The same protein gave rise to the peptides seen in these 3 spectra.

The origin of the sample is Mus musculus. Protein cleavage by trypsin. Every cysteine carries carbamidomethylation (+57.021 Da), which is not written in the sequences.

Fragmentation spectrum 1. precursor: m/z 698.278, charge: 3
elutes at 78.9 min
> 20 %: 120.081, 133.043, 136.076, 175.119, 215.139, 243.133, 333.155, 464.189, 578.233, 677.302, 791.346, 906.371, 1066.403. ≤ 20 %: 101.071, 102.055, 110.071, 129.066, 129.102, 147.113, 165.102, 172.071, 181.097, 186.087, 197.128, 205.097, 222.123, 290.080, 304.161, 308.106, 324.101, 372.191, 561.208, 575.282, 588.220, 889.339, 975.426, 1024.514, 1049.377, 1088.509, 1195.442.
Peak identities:
y1+: 175.12
y2+: 304.16
y3+: 464.19
y4+: 578.23
y5+: 677.30
y6+: 791.35
y7+: 906.37
y8+: 1066.40
y9+: 1195.44
b2+: 243.13
b5+: 575.28
y4-NH3+: 561.21
y7-NH3+: 889.34
y8-NH3+: 1049.38
b3-H2O+: 372.19
a1+: 102.06
a2+: 215.14
int(GQ): 186.09
int(FG): 205.10
int(CE): 290.08
int(YC): 324.10
int(FGQ): 333.16
imm Q: 101.07
imm F: 120.08
imm C(cam): 133.04
imm Y: 136.08
Candidates, best first:
1. EIFGQYCECDNVNCER 0.99

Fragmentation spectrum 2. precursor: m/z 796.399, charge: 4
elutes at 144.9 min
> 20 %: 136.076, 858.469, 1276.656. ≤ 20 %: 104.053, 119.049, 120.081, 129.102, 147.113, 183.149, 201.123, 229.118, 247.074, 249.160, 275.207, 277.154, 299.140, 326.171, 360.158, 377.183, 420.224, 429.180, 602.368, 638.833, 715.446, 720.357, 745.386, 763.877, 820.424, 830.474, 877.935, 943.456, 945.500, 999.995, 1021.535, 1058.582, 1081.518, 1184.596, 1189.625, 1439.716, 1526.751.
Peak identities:
y1+: 147.11
y2+: 275.21
y5+: 602.37
y6+: 715.45
y7+: 830.47
y8+: 945.50
y9+: 1058.58
y10+: 1189.63
y11+: 1276.66
y11++: 638.83
y12+: 1439.72
y12++: 720.36
y13+: 1526.75
y13++: 763.88
y14++: 820.42
y15++: 877.94
y16++: 943.46
y17++: 1000.00
y18++: 1081.52
b4+: 420.22
b7+: 745.39
b8+: 858.47
b9+: 1021.54
b10+: 1184.60
y1-H2O+: 129.10
b3-H2O++: 120.08
int(LS): 201.12
int(ID): 229.12
int(MD): 247.07
int(LY-CO): 249.16
int(LY): 277.15
int(PID): 326.17
int(LMD): 360.16
imm M: 104.05
imm Y: 136.08
Candidates, best first:
1. AKGYPIDLYYLMDLSYSMLDDLNNVKK 0.99

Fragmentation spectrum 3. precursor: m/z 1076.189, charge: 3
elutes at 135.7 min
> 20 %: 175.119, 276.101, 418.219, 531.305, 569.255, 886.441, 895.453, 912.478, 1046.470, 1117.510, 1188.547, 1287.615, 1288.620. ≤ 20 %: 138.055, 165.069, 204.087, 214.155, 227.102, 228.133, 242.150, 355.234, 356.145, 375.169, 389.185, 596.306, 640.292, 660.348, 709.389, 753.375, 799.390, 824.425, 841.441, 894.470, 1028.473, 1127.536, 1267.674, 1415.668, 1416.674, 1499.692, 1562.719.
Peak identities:
y1+: 175.12
y3+: 418.22
y4+: 531.31
y5+: 660.35
y7+: 886.44
y8+: 1046.47
y9+: 1117.51
y10+: 1188.55
y11+: 1287.62
y12+: 1415.67
y13+: 1562.72
b2+: 242.15
b3+: 355.23
b8+: 841.44
b9+: 912.48
b6-NH3+: 596.31
b7-NH3+: 709.39
b9-H2O+: 894.47
b9-NH3+: 895.45
a2+: 214.16
int(PE): 227.10
int(NL): 228.13
int(M[+15.9949]Q): 276.10
int(PEE): 356.15
int(M[+15.9949]QV): 375.17
int(IM[+15.9949]Q): 389.19
int(PEGGLD): 569.26
y11+ M+1: 1288.62
y12+ M+1: 1416.67
Candidates, best first:
1. QLISGNLDAPEGGLDAIM[+15.9949]QVAACPEEIGWR 0.99

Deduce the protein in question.
Integrin beta-2 (Itgb2, P11835).

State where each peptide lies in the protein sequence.
AKGYPIDLYYLMDLSYSMLDDLNNVKK (123-149), QLISGNLDAPEGGLDAIMQVAACPEEIGWR (225-254), EIFGQYCECDNVNCER (529-544).

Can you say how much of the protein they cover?
Coverage by residue: 73 of 771 (9%).